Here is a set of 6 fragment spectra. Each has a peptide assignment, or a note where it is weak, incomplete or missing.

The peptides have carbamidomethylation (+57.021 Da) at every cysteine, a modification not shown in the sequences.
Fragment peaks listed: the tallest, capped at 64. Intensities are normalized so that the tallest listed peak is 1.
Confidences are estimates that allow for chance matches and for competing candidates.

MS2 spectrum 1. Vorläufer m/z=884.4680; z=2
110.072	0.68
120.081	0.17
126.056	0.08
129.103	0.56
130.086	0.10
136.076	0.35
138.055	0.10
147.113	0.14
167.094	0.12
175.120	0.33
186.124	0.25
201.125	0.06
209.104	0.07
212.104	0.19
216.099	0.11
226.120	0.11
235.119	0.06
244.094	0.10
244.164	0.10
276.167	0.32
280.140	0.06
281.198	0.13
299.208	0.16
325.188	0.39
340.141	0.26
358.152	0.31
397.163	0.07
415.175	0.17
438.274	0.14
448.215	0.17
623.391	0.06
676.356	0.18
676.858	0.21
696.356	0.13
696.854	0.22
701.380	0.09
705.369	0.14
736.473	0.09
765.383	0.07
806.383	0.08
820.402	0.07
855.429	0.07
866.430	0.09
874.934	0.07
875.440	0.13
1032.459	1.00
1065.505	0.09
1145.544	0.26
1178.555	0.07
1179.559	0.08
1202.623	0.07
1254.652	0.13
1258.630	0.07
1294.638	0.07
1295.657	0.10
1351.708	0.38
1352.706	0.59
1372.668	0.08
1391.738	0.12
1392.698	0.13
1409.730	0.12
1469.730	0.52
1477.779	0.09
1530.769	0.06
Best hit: GKIPNLLPEGSVDGDTR
Match confidence: very high, 99%
Alternative assignments: none close
Monoisotopic mass: 1766.9163 Da
Precursor mass error: +2.9 ppm
Intensity explained: 34%
Species: Homo sapiens
Ion assignments: y1 (175.12), b2 (186.12), y2 (276.17), b3-H2O (281.20), b3 (299.21), internal IPN (325.19), internal IPNL (438.27), y4 (448.22), b6 (623.39), b7 (736.47), y10 (1032.46), y11 (1145.54), y12 (1258.63), y13 (1372.67), y14 (1469.73)

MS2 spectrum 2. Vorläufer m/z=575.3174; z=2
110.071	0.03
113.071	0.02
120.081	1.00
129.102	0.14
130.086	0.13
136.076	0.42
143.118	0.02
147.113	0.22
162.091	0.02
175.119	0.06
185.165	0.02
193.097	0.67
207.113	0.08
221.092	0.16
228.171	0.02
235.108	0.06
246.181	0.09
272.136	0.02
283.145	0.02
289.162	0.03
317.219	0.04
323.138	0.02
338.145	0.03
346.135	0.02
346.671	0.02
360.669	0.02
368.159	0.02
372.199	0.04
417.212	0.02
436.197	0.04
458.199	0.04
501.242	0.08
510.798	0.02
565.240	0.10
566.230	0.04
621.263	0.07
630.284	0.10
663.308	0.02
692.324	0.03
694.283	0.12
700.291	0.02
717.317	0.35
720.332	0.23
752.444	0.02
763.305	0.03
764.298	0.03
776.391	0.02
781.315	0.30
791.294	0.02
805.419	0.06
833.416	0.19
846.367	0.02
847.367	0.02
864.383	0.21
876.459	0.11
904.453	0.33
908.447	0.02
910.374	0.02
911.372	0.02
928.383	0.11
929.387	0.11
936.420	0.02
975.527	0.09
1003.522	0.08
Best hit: ERGDYVLAVK
Match confidence: very high, 99%
Alternative assignments: none close
Monoisotopic mass: 1148.6190 Da
Precursor mass error: +1.1 ppm
Intensity explained: 35%
Species: Homo sapiens
Ion assignments: y1-H2O (129.10), y1-NH3 (130.09), Y immonium (136.08), y1 (147.11), y2-H2O (228.17), y2 (246.18), y3 (317.22), b6 2+ (360.67), b7 2+ (417.21), b4 (458.20), y9 2+ (510.80), b5 (621.26), b6 (720.33), a7 (805.42), b7 (833.42), a8 (876.46), b8 (904.45), a9 (975.53), b9 (1003.52)

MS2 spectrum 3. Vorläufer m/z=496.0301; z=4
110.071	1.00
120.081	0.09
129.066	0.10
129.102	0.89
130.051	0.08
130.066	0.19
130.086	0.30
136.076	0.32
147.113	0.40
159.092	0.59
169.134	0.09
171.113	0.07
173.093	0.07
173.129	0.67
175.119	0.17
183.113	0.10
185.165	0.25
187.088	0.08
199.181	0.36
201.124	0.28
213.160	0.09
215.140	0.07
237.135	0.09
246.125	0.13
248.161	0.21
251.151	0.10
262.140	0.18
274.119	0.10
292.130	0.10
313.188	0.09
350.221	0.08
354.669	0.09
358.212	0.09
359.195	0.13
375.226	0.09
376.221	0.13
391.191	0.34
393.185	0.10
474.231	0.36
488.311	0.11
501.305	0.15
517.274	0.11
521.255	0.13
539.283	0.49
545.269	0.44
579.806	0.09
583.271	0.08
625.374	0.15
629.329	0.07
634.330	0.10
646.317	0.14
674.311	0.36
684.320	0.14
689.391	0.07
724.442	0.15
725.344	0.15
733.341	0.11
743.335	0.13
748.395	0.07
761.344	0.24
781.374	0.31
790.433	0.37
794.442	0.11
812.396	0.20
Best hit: LLKADHHATNGVVHLIDK
Match confidence: high, 90%
Alternative assignments: none close
Monoisotopic mass: 1980.0905 Da
Precursor mass error: +0.4 ppm
Intensity explained: 30%
Species: Homo sapiens
Ion assignments: H immonium (110.07), y1-H2O (129.10), y1-NH3 (130.09), y1 (147.11), b3-H2O 2+ (169.13), a2 (199.18), y2 (262.14), y5 2+ (313.19), internal VHL (350.22), y3 (375.23), y4 (488.31), b11 2+ (579.81), y5 (625.37), y6 (724.44)

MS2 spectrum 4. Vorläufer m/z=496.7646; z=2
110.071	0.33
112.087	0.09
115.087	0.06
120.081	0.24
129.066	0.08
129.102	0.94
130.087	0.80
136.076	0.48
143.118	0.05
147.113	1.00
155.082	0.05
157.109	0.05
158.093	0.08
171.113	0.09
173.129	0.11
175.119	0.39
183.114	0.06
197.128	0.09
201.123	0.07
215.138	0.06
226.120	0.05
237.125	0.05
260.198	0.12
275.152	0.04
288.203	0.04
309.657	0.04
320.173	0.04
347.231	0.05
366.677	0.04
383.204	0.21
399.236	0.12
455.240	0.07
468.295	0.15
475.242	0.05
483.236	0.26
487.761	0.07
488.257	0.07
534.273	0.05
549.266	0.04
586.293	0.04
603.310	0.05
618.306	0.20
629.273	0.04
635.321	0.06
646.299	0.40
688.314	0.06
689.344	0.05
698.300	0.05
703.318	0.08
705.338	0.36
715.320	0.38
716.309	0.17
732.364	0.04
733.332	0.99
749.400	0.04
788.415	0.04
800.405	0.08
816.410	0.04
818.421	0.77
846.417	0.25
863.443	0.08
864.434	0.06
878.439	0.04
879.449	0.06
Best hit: RYYYSIK
Match confidence: very high, 99%
Alternative assignments: none close
Monoisotopic mass: 991.5127 Da
Precursor mass error: +1.9 ppm
Intensity explained: 70%
Ion assignments: R-NH3 immonium (112.09), y1-H2O (129.10), y1-NH3 (130.09), Y immonium (136.08), y1 (147.11), internal SI-CO (173.13), internal SI-H2O (183.11), internal SI (201.12), y2 (260.20), b2 (320.17), y3 (347.23), a3 (455.24), b3 (483.24), parent-H2O 2+ (487.76), parent-NH3 2+ (488.26), a4 (618.31), b4-NH3 (629.27), b4 (646.30), a5 (705.34), b5-H2O (715.32), b5-NH3 (716.31), b5 (733.33), a6 (818.42), b6 (846.42)

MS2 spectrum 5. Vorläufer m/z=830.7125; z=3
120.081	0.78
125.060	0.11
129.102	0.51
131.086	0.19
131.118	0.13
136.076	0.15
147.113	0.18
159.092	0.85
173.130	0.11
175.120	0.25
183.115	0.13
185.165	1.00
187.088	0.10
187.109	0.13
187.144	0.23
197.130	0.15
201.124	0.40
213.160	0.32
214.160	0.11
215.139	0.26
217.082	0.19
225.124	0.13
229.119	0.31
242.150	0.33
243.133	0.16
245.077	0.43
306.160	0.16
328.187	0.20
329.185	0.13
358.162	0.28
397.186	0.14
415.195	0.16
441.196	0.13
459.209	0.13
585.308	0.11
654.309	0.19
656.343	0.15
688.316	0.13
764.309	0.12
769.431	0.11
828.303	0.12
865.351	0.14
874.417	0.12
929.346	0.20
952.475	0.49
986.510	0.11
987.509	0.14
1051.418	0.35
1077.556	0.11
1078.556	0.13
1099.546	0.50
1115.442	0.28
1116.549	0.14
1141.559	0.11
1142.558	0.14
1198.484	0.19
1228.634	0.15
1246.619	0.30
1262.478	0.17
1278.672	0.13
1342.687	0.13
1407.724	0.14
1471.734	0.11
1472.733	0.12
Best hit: IQSVKTEAEELFGETMEM(+15.99)MDR
Match confidence: very low, 35%
Alternative assignments: IQSVKTEAEELFGETM(+15.99)EMMDR (very low, 30%); IQSVKTEAEELFGETMEMM(+15.99)DR (very low, 25%)
Species: Homo sapiens
Ion assignments (first sequence): F immonium (120.08), y1 (175.12), b2-NH3 (225.12), b2 (242.15), b3 (329.19), y6-CH4SO (764.31), y6 (828.30), y7-CH4SO (865.35), y7 (929.35), b9 (986.51), b9 iso1 (987.51), y9-CH4SO (1051.42), y10-CH4SO (1198.48), b11 (1228.63), y10 (1262.48)

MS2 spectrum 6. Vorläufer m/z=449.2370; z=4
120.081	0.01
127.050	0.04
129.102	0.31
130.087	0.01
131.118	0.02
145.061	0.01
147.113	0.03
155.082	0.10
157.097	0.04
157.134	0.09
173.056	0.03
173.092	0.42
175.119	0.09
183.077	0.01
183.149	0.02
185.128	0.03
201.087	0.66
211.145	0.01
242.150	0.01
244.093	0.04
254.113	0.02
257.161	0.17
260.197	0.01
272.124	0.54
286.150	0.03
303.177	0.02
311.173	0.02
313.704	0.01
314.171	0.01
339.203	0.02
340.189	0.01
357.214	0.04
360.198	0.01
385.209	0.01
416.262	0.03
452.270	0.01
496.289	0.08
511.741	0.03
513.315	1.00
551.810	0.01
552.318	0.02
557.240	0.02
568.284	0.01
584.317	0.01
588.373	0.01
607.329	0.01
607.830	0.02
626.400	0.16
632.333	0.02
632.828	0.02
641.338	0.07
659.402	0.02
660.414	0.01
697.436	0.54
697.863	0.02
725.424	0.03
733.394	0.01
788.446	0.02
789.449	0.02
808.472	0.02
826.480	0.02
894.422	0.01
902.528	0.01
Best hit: GVGDAINNGRDHSIQIK
Match confidence: high, 90%
Alternative assignments: none close
Monoisotopic mass: 1792.9180 Da
Precursor mass error: +0.5 ppm
Intensity explained: 11%
Species: Homo sapiens
Ion assignments: a2 (129.10), y1-NH3 (130.09), y1 (147.11), b2 (157.10), y2 (260.20), y10 2+ (584.32), y5 (588.37), y11-H2O 2+ (632.33), y11-NH3 2+ (632.83), y11 2+ (641.34), y13 2+ (733.39)

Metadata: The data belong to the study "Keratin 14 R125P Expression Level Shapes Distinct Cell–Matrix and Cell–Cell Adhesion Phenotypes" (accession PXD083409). The analysed material came from Homo sapiens. The proteins had been digested by trypsin. The experiment used Q Exactive HF as its mass spectrometer.